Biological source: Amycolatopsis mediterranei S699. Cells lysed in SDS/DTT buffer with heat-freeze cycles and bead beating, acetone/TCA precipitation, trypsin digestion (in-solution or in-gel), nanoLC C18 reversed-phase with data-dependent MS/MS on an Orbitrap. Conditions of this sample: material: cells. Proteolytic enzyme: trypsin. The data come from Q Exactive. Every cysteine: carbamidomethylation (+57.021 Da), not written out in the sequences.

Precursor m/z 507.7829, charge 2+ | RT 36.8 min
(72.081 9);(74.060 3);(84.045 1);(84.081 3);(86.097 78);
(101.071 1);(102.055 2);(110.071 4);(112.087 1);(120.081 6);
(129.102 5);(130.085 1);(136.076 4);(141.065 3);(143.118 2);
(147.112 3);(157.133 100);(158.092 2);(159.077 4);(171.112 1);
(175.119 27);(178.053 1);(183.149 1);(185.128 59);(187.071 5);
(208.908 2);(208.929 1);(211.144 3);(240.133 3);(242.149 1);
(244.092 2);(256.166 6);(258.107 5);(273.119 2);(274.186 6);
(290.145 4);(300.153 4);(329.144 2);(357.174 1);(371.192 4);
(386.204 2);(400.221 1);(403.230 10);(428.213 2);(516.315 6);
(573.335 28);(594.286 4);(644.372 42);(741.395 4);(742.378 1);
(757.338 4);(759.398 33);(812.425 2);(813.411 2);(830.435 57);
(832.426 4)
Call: ALADAGLIDR, 99%
Elemental formula: C43H75N13O15; Calculated monoisotopic mass: 1013.5506 Da; Mass error: +0.7 ppm; Backbone bonds with an ion: 8 of 9; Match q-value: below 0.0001; From protein: Bacterial bifunctional deaminase-reductase C-terminal domain-containing protein (RAM_17445, A0A9R0NWK7); Measured neutral mass: 1013.551 Da
Peak annotations: 157.133 [a2], 86.097 [imm L/I], 185.128 [b2], 830.435 [y8], 644.372 [y6], 759.398 [y7], 573.335 [y5], 175.119 [y1], 403.230 [y3], 256.166 [b3], 516.315 [y4], 187.071 [internal-AD], 258.107 [internal-ADA], 290.145 [y2], 159.077 [internal-AD-CO], 741.395 [y7-H2O], 371.192 [b4], 300.153 [internal-LAD], 273.119 [y2-NH3], 143.118 [internal-GL-CO], 386.204 [y3-NH3], 158.092 [y1-NH3], 244.092 [internal-DAG], 813.411 [y8-NH3], 812.425 [y8-H2O], 742.378 [y7-NH3], 171.112 [internal-GL], 242.149 [internal-AGL], 357.174 [internal-DAGL], 112.087 [imm R-NH3]